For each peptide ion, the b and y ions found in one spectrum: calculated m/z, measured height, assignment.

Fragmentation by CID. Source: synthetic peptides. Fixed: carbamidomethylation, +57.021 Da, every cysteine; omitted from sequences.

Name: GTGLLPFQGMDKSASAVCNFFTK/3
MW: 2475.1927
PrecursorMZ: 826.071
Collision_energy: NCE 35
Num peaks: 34
329.182 20 b4
442.266 50 b5
458.223 10 y7(2+)
537.258 10 y9(2+)
542.297 10 y4
616.292 10 y11(2+)
623.318 10 b12(2+)
656.340 40 y5
666.834 20 b13(2+)
680.340 30 y12(2+)
686.387 20 b7
702.353 50 b14(2+)
737.853 50 y13(2+)
745.869 30 b15(2+)
781.388 50 b16(2+)
803.374 40 y14(2+)
814.446 100 b8
816.371 180 y6
895.914 10 y16(2+)
910.937 20 b18(2+)
915.439 90 y7
967.959 20 b19(2+)
969.448 20 y17(2+)
986.476 40 y8
1002.508 20 b10
1017.974 999 y18(2+)
1041.493 30 b20(2+)
1073.508 90 y9
1074.516 260 y19(2+)
1115.027 40 b21(2+)
1117.535 50 b11
1144.546 20 y10
1159.569 40 y21(2+)
1165.551 20 b22(2+)

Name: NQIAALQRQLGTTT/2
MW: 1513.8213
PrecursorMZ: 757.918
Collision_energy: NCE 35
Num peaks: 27
243.109 40 b2
322.161 20 y3
356.193 80 b3
379.182 60 y4
427.230 70 b4
492.266 120 y5
498.267 60 b5
512.288 70 b9(2+)
568.830 110 b10(2+)
597.341 130 b11(2+)
611.351 110 b6
620.325 70 y6
647.865 400 b12(2+)
698.389 410 b13(2+)
700.896 20 y13(2+)
739.410 879 b7
776.426 190 y7
895.511 160 b8
904.485 190 y8
1017.569 130 y9
1023.569 270 b9
1088.606 130 y10
1136.653 999 b10
1159.643 110 y11
1193.675 160 b11
1272.727 70 y12
1294.723 110 b12

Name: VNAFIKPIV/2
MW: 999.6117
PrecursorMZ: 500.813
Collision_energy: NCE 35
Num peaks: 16
214.119 409 b2
285.156 409 b3
328.223 363 y3
385.732 182 b7(2+)
432.224 545 b4
442.274 999 b8(2+)
451.279 318 y8(2+)
456.318 818 y4
545.308 590 b5
569.402 954 y5
673.403 136 b6
716.471 726 y6
770.456 45 b7
787.508 954 y7
883.540 636 b8
901.551 45 y8

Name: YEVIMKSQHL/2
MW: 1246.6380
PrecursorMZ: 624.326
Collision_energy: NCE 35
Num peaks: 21
269.161 170 y2
293.113 819 b2
372.197 50 y6(2+)
392.182 549 b3
397.219 20 y3
428.739 70 y7(2+)
478.273 999 y8(2+)
484.251 360 y4
505.266 180 b4
542.795 150 y9(2+)
558.779 729 b9(2+)
612.346 400 y5
636.306 110 b5
743.387 879 y6
764.401 80 b6
851.433 30 b7
856.471 759 y7
955.539 380 y8
979.492 140 b8
1084.582 20 y9
1116.551 20 b9

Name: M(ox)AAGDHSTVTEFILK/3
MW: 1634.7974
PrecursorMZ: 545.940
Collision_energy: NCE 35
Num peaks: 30
219.080 140 b2
260.197 20 y2
290.117 50 b3
300.116 40 b6(2+)
343.632 50 b7(2+)
373.281 10 y3
375.723 80 y6(2+)
394.156 50 b8(2+)
425.258 40 y7(2+)
443.690 40 b9(2+)
462.165 20 b5
494.214 20 b10(2+)
519.297 739 y9(2+)
520.349 90 y4
558.735 10 b11(2+)
587.827 60 y10(2+)
599.224 30 b6
632.269 40 b12(2+)
645.340 40 y11(2+)
649.392 80 y5
673.851 430 y12(2+)
686.256 10 b7
688.811 30 b13(2+)
709.370 999 y13(2+)
745.353 250 b14(2+)
750.440 360 y6
787.304 30 b8
849.508 110 y7
950.556 70 y8
1037.588 40 y9

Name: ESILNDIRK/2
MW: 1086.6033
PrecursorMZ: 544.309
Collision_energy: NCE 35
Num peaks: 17
217.082 50 b2
266.166 60 y4(2+)
303.214 120 y2
323.188 20 y5(2+)
330.166 170 b3
379.730 260 y6(2+)
416.298 639 y3
436.272 490 y7(2+)
443.250 40 b4
471.256 60 b8(2+)
479.788 490 y8(2+)
531.325 250 y4
645.368 999 y5
672.320 110 b6
758.452 799 y6
871.536 110 y7
941.505 190 b8

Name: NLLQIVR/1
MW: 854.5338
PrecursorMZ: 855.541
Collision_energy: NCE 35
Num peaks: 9
274.187 55 y2
341.218 999 b3
387.271 133 y3
469.277 477 b4
515.330 100 y4
582.361 621 b5
628.414 155 y5
681.429 233 b6
741.498 178 y6

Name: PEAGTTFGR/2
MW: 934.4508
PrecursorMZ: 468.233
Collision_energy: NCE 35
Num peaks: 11
227.103 529 b2
232.140 30 y2
298.140 200 b3
355.161 30 b4
379.209 70 y3
456.209 20 b5
480.257 150 y4
581.304 110 y5
638.326 410 y6
709.363 999 y7
838.405 250 y8

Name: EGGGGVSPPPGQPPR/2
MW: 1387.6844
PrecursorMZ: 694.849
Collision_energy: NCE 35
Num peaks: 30
272.172 20 y2
301.114 20 b4
358.136 20 b5
369.224 310 y3
374.709 20 y7(2+)
423.235 140 y8(2+)
457.204 130 b6
466.751 40 y9(2+)
497.283 30 y4
516.285 50 y10(2+)
544.236 230 b7
544.796 80 y11(2+)
554.305 40 y5
573.307 50 y12(2+)
601.817 60 y13(2+)
630.328 90 y14(2+)
641.289 220 b8
651.357 140 y6
738.342 20 b9
748.410 140 y7
835.394 30 b10
845.463 999 y8
892.416 20 b11
932.495 609 y9
1020.474 210 b12
1031.563 30 y10
1088.585 20 y11
1117.527 40 b13
1145.606 20 y12
1214.580 10 b14

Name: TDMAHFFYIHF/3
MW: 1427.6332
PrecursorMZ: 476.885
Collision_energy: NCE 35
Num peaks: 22
166.086 10 y1
208.618 10 y3(2+)
217.082 160 b2
278.613 20 b5(2+)
303.145 20 y2
348.122 30 b3
352.147 20 b6(2+)
363.684 40 y5(2+)
416.229 30 y3
419.159 20 b4
425.681 40 b7(2+)
437.218 100 y6(2+)
505.748 100 y7(2+)
507.213 40 b8(2+)
541.266 320 y8(2+)
556.218 20 b5
579.293 70 y4
606.787 999 y9(2+)
632.284 60 b10(2+)
664.300 529 y10(2+)
726.361 40 y5
873.429 30 y6

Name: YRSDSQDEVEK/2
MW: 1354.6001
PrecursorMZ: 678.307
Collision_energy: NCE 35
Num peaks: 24
276.155 160 y2
320.172 70 b2
375.224 200 y3
407.204 20 b3
417.696 20 y7(2+)
426.678 30 b7(2+)
491.199 70 b8(2+)
504.266 400 y4
518.725 20 y9(2+)
522.231 519 b4
540.733 30 b9(2+)
596.776 50 y10(2+)
605.255 20 b10(2+)
609.263 30 b5
619.293 100 y5
737.321 140 b6
834.384 430 y7
852.348 999 b7
949.411 30 y8
981.391 649 b8
1036.443 180 y9
1080.459 809 b9
1192.544 10 y10
1209.502 659 b10

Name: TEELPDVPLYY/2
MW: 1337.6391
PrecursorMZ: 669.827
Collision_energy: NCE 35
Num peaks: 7
231.098 228 b2
555.281 614 y4
570.277 245 b5
784.372 193 b7
994.509 684 b9
1108.556 999 y9
1157.573 35 b10

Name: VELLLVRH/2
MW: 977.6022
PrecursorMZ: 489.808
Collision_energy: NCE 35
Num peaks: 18
156.077 350 y1
229.118 739 b2
262.669 30 y4(2+)
312.178 360 y2
319.211 30 y5(2+)
342.202 559 b3
375.753 859 y6(2+)
411.246 879 y3
412.274 220 b7(2+)
440.274 310 y7(2+)
455.286 260 b4
524.330 999 y4
568.370 190 b5
637.414 659 y5
667.439 60 b6
750.498 739 y6
823.540 739 b7
879.541 50 y7